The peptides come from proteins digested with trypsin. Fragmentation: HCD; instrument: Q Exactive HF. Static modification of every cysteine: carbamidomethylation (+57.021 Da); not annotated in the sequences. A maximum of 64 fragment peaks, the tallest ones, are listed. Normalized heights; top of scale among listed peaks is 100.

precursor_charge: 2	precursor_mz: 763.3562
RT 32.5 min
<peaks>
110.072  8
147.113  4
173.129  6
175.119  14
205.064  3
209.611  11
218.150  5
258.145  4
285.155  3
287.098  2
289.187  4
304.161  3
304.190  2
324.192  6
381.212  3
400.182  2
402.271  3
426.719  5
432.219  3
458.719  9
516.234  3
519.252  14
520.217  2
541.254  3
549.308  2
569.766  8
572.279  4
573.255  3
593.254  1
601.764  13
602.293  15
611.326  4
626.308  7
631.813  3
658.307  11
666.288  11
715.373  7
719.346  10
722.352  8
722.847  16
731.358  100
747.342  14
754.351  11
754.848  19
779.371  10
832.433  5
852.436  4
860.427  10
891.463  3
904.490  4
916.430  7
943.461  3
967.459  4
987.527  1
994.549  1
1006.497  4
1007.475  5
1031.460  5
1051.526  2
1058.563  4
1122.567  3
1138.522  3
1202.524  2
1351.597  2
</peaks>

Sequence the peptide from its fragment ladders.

Charge 2+ and m/z 763.3562 put the neutral mass of the precursor at 1524.698 Da.

From the C-terminus, the y series, with water plus one proton (19.018) as its origin:
y1 175.119: +156.101 = R
y2 304.161: +129.042 = E
y3 432.219: +128.058 = Q
y4 519.252: +87.033 = S
y5 666.288: +147.036 = M(+15.99)
y6 779.371: +113.083 = L/I
y7 916.430: +137.059 = H
y8 1031.460: +115.030 = D
y10 1202.524: +171.064 = possibly G + N (order not shown)
Between the last y ion and the whole peptide (MH+): 323.18 = residues not identified by this step

From the N-terminus, the b series, with one proton (1.007) as its origin:
b(n) 324.192: +323.185 = residues not identified by this step
b(n) 381.212: +57.020 = G
b(n) 747.342: +366.130 = residues not identified by this step
b(n) 860.427: +113.085 = L/I
b(n) 1351.597: +491.170 = residues not identified by this step
Step from the final b ion to the whole peptide (MH+ - H2O): 156.10 = R

From b 381.212, y 1031.460 and the neutral mass: 114.04 = N

So far the sequence reads [323.185 Da]GNDHLM(+15.99)SQER, with masses in place of the unread parts. Any L could be I.

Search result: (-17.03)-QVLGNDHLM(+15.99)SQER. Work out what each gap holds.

- (-17.03)-QVL: calculated 323.185, observed 323.185
Total: 1524.699 Da calculated, 1524.698 Da from the precursor.

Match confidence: firm, 99%
Fragment ions:
y1	175.119
y2	304.161
y3	432.219
y4	519.252
y5	666.288
y6	779.371
y7	916.430
y7++	458.719
y8	1031.460
y8++	516.234
y9++	573.255
y10	1202.524
y10++	601.764
y11++	658.307
b3	324.192
b4	381.212
b7	747.342
b8	860.427
b12	1351.597
y5-CH4SO	602.293
y6-CH4SO	715.373
y7-CH4SO	852.436
y7-CH4SO++	426.719
y8-CH4SO	967.459
y9-CH4SO++	541.254
y10-CH4SO	1138.522
y10-CH4SO++	569.766
y11-CH4SO++	626.308
b6-NH3	593.254
b9-CH4SO	943.461
a7	719.346
a8	832.433
p-CH4SO++	731.358
p-H2O++	754.351
p-NH3++	754.848
int. LGN	285.155
int. GND	287.098
int. LGND	400.182
Imm-H	110.072